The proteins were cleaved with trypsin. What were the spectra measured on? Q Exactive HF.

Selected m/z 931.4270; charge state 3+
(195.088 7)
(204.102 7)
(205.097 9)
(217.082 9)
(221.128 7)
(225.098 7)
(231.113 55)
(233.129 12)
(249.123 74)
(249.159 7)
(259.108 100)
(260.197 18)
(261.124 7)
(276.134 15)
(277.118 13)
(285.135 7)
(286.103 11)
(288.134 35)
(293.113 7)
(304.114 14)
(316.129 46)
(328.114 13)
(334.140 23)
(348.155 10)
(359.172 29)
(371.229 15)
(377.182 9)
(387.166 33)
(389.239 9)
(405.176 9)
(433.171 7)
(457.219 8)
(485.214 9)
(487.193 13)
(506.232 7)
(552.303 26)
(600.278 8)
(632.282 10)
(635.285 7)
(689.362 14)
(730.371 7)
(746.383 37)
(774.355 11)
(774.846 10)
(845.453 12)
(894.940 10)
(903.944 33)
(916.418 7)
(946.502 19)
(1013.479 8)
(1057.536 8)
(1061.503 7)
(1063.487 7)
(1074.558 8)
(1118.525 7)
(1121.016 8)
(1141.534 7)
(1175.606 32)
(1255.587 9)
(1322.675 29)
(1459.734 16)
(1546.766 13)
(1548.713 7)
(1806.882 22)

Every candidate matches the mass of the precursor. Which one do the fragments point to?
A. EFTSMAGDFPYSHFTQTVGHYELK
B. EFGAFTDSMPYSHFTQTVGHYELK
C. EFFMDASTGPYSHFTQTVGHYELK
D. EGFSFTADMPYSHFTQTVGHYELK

B, sequence EFGAFTDSMPYSHFTQTVGHYELK. For the b and y ions, the match counts are 17 for A, 19 for B, 16 for C and 16 for D.

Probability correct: 99%
Fragment assignments: 195.088 is GH internal, 205.097 is FG internal, 217.082 is TD internal, 225.098 is SH internal, 233.129 is PY-CO internal, 249.123 is a2, 259.108 is b2-H2O, 260.197 is y2, 261.124 is PY internal, 276.134 is FGA internal, 277.118 is b2, 285.135 is HF internal, 286.103 is TDS-H2O internal, 293.113 is YE internal, 304.114 is TDS internal, 316.129 is b3-H2O, 334.140 is b3, 348.155 is PYS internal, 371.229 is y3-H2O, 377.182 is a4, 387.166 is b4-H2O, 389.239 is y3, 405.176 is b4, 457.219 is VGHY internal, 485.214 is PYSH internal, 487.193 is GHYE internal, 552.303 is y4, 632.282 is PYSHF internal, 635.285 is b6-H2O, 689.362 is y5, 730.371 is y12^2, 746.383 is y6, 845.453 is y7, 894.940 is y15-H2O^2, 903.944 is y15^2, 946.502 is y8, 1057.536 is y9-NH3, 1074.558 is y9, 1121.016 is y19^2, 1175.606 is y10, 1322.675 is y11, 1459.734 is y12, 1546.766 is y13, 1806.882 is y15